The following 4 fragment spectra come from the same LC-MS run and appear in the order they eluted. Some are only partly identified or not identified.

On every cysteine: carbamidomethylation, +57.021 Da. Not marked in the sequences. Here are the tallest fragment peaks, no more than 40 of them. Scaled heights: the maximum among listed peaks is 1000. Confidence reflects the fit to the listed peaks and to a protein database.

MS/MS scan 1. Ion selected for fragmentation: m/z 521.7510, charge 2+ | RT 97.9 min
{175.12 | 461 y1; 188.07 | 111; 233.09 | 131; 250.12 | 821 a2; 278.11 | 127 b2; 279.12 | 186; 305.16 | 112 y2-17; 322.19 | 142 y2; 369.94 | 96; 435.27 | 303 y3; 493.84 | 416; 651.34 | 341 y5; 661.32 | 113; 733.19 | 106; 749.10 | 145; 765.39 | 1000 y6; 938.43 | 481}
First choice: NYNSELFR
Estimated probability: 90%
Explained intensity: 65%

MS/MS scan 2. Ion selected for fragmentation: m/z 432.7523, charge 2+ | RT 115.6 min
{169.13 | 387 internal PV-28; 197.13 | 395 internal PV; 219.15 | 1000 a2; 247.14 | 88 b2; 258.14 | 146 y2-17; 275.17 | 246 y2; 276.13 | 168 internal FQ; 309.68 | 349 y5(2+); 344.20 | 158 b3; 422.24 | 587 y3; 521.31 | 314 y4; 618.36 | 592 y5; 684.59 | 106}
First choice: VFPVFQK
Estimated probability: 70%
Could also be: something unlisted, 30%

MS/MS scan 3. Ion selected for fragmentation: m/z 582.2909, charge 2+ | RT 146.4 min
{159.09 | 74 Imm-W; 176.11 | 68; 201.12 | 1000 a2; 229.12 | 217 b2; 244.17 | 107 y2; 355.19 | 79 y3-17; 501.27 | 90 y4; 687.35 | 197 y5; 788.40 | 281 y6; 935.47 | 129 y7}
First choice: DIFTWEQPK
Estimated probability: 95%
Explained intensity: 97%

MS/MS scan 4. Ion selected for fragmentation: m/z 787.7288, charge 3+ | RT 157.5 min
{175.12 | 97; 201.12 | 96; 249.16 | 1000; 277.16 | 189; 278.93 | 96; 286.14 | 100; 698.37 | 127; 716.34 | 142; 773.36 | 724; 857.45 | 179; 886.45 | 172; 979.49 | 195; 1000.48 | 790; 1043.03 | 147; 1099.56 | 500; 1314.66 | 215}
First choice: unassigned

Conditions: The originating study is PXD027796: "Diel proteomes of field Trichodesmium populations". Field populations of the nitrogen-fixing cyanobacterium Trichodesmium were sampled over a diel cycle in the subtropical Atlantic to follow day-night oscillations of the proteome. Colonies were collected in biological triplicate at several time points, and the study asks how photosynthesis and nitrogen fixation can occur together during the day. Sample details: organism: Trichodesmium; material: colonies of mixed morphology; setting: open ocean surface, subtropical Atlantic; extract: SDS protein extract, tryptic digest. Enzyme: trypsin. The spectra were recorded on Q Exactive HF.